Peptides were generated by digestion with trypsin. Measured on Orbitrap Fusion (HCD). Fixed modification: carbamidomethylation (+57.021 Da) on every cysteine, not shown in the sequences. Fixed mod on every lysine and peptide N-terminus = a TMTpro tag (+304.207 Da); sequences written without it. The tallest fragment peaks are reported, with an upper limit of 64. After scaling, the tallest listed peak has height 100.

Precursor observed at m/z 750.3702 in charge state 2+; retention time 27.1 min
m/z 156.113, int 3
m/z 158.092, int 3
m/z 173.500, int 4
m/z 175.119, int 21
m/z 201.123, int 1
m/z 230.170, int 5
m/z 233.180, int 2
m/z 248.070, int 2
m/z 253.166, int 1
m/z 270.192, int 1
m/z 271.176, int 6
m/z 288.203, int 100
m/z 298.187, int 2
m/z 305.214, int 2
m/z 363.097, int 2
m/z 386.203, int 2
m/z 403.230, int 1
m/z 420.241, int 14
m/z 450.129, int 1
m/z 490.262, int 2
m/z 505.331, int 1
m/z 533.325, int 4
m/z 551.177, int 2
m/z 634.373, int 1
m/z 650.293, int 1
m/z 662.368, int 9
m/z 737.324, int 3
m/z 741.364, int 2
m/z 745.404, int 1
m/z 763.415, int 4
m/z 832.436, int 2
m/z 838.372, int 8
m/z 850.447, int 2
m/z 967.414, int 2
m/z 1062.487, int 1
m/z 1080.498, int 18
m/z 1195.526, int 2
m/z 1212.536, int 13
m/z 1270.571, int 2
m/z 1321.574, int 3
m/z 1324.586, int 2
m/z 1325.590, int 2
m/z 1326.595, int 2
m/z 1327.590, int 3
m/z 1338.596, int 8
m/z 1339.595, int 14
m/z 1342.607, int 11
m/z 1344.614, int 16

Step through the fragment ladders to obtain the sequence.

The precursor, m/z 750.3702 with charge state 2+, has neutral mass 1498.726 Da.

y ladder (C-terminus first), start = water + proton (19.018):
y1 175.119: +156.101 = R
y2 288.203: +113.084 = L/I
y3 403.230: +115.027 = D
y4 490.262: +87.032 = S
y5 650.293: +160.031 = C(+57.02)
y6 737.324: +87.031 = S
y7 838.372: +101.048 = T
y8 967.414: +129.042 = E
y9 1080.498: +113.084 = L/I
Last y -> MH+ (whole peptide): 419.24 = D with the terminal +304.21

Beginning at a proton (1.007), read the b ions from the N-terminus:
b1 420.241: +419.234 = D with the terminal +304.21
b2 533.325: +113.084 = L/I
b3 662.368: +129.043 = E
b4 763.415: +101.047 = T
b5 850.447: +87.032 = S
b? 1212.536: +362.089 = an unresolved gap
Remainder from the last b ion to MH+ minus water: 269.19 = maybe L/I + R; order not shown

Peptide match DLETSCSDIR; calc. mass 1498.726 Da. Telling L from I takes more than these masses.

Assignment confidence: firm, 99%
Assigned peaks:
158.092 → y1-NH3
175.119 → y1
248.070 → internal-SC
270.192 → y2-H2O
271.176 → y2-NH3
288.203 → y2
305.214 → whole tag
363.097 → internal-CSD
386.203 → y3-NH3
403.230 → y3
420.241 → b1
450.129 → internal-SCSD
490.262 → y4
505.331 → a2
533.325 → b2
634.373 → a3
650.293 → y5
662.368 → b3
737.324 → y6
741.364 → parent-H2O^2
745.404 → b4-H2O
763.415 → b4
832.436 → b5-H2O
838.372 → y7
850.447 → b5
967.414 → y8
1062.487 → y9-H2O
1080.498 → y9
1212.536 → b8